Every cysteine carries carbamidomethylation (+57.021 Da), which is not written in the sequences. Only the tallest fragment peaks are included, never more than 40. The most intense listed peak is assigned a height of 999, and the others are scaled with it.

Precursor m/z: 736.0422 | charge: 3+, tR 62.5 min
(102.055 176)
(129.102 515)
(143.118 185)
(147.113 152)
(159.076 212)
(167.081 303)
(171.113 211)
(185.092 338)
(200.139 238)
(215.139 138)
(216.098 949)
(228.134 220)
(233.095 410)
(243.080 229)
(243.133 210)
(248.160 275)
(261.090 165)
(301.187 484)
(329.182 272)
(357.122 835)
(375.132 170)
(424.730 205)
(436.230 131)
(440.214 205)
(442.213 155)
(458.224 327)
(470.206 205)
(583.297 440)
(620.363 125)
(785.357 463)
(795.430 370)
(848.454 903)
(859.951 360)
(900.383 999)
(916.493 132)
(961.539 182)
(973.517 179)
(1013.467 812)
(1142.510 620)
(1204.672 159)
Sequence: EMNLEGTNLDKLPMASTITK (prob. 99%)
Mods: none; Share of listed intensity explained: 57%; Cleavages seen: 9 of 19; Protein match: Dynein regulatory complex protein 9 (IQCG, Q9H095); Order not fixed by the main ion series: E1-M2, G6-K11, P13-M14, A15-I18
Peak assignments:
a1	102.055
y1-H2O	129.102
y1	147.113
int(GT)	159.076
int(NL-CO)	200.139
int(TI)	215.139
int(TN)	216.098
int(NL)	228.134
a2	233.095
b2-H2O	243.080
int(LE)	243.133
y2	248.160
b2	261.090
int(TNL)	329.182
b3-H2O	357.122
b3	375.132
y8++	424.730
b4-H2O	470.206
y6	620.363
y15++	795.430
y8	848.454
y16++	859.951
y17++	916.493
y9	961.539
y18++	973.517

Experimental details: Derived from Homo sapiens. Sample conditions: material: ejaculated spermatozoa. Protease used: trypsin. The method of fragmentation was HCD.